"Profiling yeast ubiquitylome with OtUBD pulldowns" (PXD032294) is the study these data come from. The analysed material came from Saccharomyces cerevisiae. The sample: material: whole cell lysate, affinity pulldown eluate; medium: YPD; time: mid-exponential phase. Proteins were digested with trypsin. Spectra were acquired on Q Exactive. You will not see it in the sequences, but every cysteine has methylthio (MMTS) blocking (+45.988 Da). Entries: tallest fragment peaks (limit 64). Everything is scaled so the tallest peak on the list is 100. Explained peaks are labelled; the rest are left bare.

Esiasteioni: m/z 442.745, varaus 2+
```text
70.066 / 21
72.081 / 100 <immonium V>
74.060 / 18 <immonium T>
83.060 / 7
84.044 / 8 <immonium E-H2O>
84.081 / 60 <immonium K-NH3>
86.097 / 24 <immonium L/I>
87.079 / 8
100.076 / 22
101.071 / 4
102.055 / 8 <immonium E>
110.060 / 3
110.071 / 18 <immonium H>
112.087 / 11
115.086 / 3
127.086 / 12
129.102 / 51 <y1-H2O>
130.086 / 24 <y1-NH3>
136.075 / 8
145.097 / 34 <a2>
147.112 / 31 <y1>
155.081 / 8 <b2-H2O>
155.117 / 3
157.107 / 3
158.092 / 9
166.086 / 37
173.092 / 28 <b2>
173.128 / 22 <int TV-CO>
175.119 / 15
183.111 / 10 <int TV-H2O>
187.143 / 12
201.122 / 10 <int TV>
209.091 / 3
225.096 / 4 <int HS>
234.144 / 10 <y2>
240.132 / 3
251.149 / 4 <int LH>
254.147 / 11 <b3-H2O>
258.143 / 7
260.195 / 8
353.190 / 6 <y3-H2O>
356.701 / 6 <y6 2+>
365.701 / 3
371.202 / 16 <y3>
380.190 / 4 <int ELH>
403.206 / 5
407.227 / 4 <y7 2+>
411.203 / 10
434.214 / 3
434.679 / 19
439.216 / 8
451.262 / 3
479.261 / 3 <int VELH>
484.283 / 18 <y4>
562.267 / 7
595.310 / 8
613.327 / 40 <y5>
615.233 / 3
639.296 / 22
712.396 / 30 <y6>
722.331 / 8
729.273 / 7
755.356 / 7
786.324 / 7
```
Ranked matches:
* ATVELHSK	very high, 99%
Modifications: none | Molecular formula: C38H65N11O13 | Share of listed intensity explained: 65% | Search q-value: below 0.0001 | From protein: Transcription elongation factor SPT5 (SPT5, P27692) | Position in protein: 827-834 | Protein's organism: Saccharomyces cerevisiae